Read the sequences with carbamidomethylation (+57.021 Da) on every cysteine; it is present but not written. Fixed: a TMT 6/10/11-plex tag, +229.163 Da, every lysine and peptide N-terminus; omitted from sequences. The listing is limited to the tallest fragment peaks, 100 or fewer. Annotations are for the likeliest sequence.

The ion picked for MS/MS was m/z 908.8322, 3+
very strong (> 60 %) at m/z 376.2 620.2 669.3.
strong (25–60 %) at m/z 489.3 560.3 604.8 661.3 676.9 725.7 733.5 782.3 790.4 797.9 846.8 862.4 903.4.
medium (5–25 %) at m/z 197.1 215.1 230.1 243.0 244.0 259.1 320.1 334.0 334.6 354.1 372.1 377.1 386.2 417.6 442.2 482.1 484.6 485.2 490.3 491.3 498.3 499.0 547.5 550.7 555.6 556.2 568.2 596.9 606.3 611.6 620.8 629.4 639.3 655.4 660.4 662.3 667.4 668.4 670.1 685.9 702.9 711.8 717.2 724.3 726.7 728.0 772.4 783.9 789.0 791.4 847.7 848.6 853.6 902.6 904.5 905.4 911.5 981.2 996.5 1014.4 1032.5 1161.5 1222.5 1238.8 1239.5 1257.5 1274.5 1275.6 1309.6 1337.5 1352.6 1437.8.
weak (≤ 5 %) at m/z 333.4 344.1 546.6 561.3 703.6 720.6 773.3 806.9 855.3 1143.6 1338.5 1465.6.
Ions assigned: 376.2 y1 +K, 489.3 y2 +I, 560.3 y3 +A, 661.3 y4 +T, 790.4 y5 +E, 903.4 y6 +I, 1032.5 y7 +E, 1161.5 y8 +E, 1274.5 y9 +L, 386.2 b1 +R, 491.3 b6^2, 604.8 b8^2 +LN, 1337.5 b9 +E, 669.3 b9^2, 725.7 b10^2 +I, 782.3 b11^2 +L, 846.8 b12^2 +E, 911.5 b13^2 +E, 772.4 y5-H2O, 1143.6 y8-H2O, 806.9 y12-H2O^2, 568.2 b3-H2O, 667.4 b4-H2O, 442.2 b6-H3PO4^2, 996.5 b7-H3PO4, 1239.5 b9-H3PO4, 620.2 b9-H3PO4^2, 1352.6 b10-H3PO4, 676.9 b10-H3PO4^2, 733.5 b11-H3PO4^2, 797.9 b12-H3PO4^2, 862.4 b13-H3PO4^2, 377.1 y1 isotope, 490.3 y2 isotope, 561.3 y3 isotope, 662.3 y4 isotope, 773.3 y5-H2O isotope, 791.4 y5 isotope, 904.5 y6 isotope, 1275.6 y9 isotope, 1338.5 b9 isotope
Potential peptides:
1. RLSVS[+79.9663]ELNEILEEIETAIK [60%]
2. RLS[+79.9663]VSELNEILEEIETAIK [40%]
Positional isomers that this scan does not fully resolve.
From protein: Fasciculation and elongation protein zeta-2 (FEZ2, Q9UHY8); Protein positions: 215-233; Organism: Homo sapiens; Neutral mass: 2723.475 Da

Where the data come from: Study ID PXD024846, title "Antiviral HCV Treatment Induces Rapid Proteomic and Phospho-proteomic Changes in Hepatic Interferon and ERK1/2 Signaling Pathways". Organism(s): Homo sapiens. The instrument was Orbitrap Fusion. Expect fragment mass errors of up to 0.5 m/z.